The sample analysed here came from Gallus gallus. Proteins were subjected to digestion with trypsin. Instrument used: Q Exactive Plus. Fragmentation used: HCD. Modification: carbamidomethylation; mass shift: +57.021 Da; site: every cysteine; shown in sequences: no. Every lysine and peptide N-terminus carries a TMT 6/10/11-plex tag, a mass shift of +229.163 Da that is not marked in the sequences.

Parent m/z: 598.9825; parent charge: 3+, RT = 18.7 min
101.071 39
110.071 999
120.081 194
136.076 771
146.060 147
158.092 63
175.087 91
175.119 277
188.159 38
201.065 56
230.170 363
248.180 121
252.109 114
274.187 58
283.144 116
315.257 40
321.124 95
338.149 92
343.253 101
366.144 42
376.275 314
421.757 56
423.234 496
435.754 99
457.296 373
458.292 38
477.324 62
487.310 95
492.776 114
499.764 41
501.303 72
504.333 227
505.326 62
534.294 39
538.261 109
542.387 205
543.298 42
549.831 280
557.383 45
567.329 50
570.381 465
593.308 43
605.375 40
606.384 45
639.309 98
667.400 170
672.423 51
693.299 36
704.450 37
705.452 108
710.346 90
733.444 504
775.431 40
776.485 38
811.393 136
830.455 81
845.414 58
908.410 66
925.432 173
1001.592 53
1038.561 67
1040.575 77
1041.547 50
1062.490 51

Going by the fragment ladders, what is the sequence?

From precursor m/z 598.9825 and charge 3+, the neutral mass comes to 1793.926 Da.

For the y series, read from the C-terminus and start from water plus a proton (19.018):
y1 175.119: +156.101 = R
y3 423.234: +248.115 = possibly F + T
y4 538.261: +115.027 = a mass that would fit D
y5 639.309: +101.048 = T
y6 710.346: +71.037 = A
y7 811.393: +101.047 = T
y8 925.432: +114.039 = N
y9 1062.490: +137.058 = H
Remaining mass between the last y ion and MH+: 732.44 = a gap, not read here

b series, read from the N-terminus, beginning at a proton (1.007):
b1 343.253: +342.246 = L/I with the terminal +229.16
b2 457.296: +114.043 = N
b3 570.381: +113.085 = L/I
b4 733.444: +163.063 = Y

Together the steps give LNLYHNTAT[115.027][248.115]R, with each open stretch written as its mass. L is written for L/I.

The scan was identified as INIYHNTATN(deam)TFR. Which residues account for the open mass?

N(deam) accounts for the 115.027 gap (calc. 115.027).
TF accounts for the 248.115 gap (calc. 248.116).
Calculated mass 1793.926 Da; observed 1793.926 Da.

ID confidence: 99%
Identified fragments: 110.071 -> Imm-H, 136.076 -> Imm-Y, 733.444 -> b4, 423.234 -> y3, 570.381 -> b3, 457.296 -> b2, 230.170 -> tag ion, 175.119 -> y1, 542.387 -> a3, 120.081 -> Imm-F, 925.432 -> y8, 811.393 -> y7, 492.776 -> b6^2+, 252.109 -> internal HN, 538.261 -> y4, 705.452 -> a4, 343.253 -> b1, 435.754 -> b5^2+, 639.309 -> y5, 710.346 -> y6, 908.410 -> y8-NH3, 158.092 -> y1-NH3, 1062.490 -> y9, 593.308 -> precursor-NH3^3+, 543.298 -> b7^2+, 315.257 -> a1, 534.294 -> b7-H2O^2+